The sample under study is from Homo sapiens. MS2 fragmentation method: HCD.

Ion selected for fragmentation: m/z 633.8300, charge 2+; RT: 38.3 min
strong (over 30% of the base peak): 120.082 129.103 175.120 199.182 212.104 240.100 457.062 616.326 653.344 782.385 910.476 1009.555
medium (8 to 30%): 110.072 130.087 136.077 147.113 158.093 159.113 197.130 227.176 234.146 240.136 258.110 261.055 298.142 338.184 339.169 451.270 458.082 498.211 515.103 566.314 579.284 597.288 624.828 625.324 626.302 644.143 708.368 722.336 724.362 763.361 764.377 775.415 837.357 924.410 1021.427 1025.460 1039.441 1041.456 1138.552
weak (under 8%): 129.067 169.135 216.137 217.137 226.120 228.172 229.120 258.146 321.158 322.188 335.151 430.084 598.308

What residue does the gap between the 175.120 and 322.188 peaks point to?
The interval measures 147.068 and matches phenylalanine (F), residue mass 147.068.

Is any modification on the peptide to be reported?
Modifications to report: none.

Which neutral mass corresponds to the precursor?
Neutral mass = 2 × (m/z − 1.00728) = 1265.645 Da.

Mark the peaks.
y1 175.120
y2 322.188
y4 566.314
y5 653.344
y6 782.385
y7 910.476
y8 1009.555
b2 258.110
y1-NH3 158.093
y6-H2O 764.377
b2-H2O 240.100
b3-H2O 339.169
b5-NH3 597.288
p-H2O^2 624.828
p-NH3^2 625.324
imm. F 120.082

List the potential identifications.
- QEVKESPFFR [almost certain]

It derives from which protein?
Beta-adrenergic receptor kinase 1 (GRK2, P25098), residues 445 to 454.